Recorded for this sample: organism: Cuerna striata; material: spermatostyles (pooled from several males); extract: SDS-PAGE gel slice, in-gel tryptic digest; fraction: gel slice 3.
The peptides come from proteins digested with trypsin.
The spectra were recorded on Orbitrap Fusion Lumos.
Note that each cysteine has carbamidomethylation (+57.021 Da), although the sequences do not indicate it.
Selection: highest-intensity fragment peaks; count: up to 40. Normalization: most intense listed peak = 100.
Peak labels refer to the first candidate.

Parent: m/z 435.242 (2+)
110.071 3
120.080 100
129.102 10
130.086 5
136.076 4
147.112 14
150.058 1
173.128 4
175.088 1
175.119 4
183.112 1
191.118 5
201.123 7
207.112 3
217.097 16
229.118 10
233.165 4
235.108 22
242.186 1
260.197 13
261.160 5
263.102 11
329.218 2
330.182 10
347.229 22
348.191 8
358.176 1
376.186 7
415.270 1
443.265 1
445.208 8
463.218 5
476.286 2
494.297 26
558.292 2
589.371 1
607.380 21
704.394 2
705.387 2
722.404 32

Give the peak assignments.
- 120.080: imm F
- 129.102: y1-H2O
- 130.086: y1-NH3
- 147.112: y1
- 173.128: int(SL-CO)
- 183.112: int(SL-H2O)
- 201.123: int(SL)
- 229.118: int(DI)
- 233.165: int(IF-CO)
- 235.108: a2
- 242.186: y2-H2O
- 260.197: y2
- 261.160: int(IF)
- 263.102: b2
- 329.218: y3-H2O
- 347.229: y3
- 348.191: a3
- 358.176: b3-H2O
- 376.186: b3
- 463.218: int(DIFS)
- 476.286: y4-H2O
- 494.297: y4
- 589.371: y5-H2O
- 607.380: y5
- 704.394: y6-H2O
- 705.387: y6-NH3
- 722.404: y6

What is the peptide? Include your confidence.
FDIFSLK
Posterior probability: 99%

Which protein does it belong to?
Glucose-6-phosphate isomerase (g.34572, A0A1B6GA07, Cuerna arida), residues 40 to 46.

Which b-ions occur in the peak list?
b2 and b3.

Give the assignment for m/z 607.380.
For m/z 607.380, the assignment is y5: the last 5 residues (IFSLK), charge 1+.